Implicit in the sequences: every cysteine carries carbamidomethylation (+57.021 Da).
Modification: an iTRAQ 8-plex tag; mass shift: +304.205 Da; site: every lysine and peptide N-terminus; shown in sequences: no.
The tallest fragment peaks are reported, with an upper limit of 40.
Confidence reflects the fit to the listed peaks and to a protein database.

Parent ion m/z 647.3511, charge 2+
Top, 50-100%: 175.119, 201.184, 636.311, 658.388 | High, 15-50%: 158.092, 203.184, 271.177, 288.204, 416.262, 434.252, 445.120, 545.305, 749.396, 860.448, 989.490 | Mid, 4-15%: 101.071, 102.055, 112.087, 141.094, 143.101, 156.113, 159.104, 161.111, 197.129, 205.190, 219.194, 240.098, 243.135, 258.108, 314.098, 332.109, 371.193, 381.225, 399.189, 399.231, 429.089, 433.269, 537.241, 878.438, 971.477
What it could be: {"ESDIEQLR": "very strong, 99%"}
Modifications: only the fixed ones; Molecular formula: C47[13C]7H92N15[15N]O20; Matched intensity: 64%; Bond coverage: 6 of 7; Protein: Rho-associated protein kinase 1 (Rock1, Q63644); Precursor neutral mass: 1292.688 Da
Explained peaks: 101.071: imm(Q); 102.055: imm(E); 112.087: imm(R-NH3); 158.092: y1-NH3; 175.119: y1; 240.098: internal EQ-H2O; 243.135: internal IE; 258.108: internal EQ; 271.177: y2-NH3; 288.204: y2; 371.193: internal IEQ; 399.231: y3-NH3; 416.262: y3; 434.252: b1; 545.305: y4; 636.311: b3; 658.388: y5; 749.396: b4; 860.448: y7; 878.438: b5

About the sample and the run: The specimen is from Rattus rattus. Recorded for this sample: material: INS-1E insulinoma cells; strain: INS-1E. Protease for the digest: trypsin. Instrument: LTQ Orbitrap Velos; fragmentation: HCD.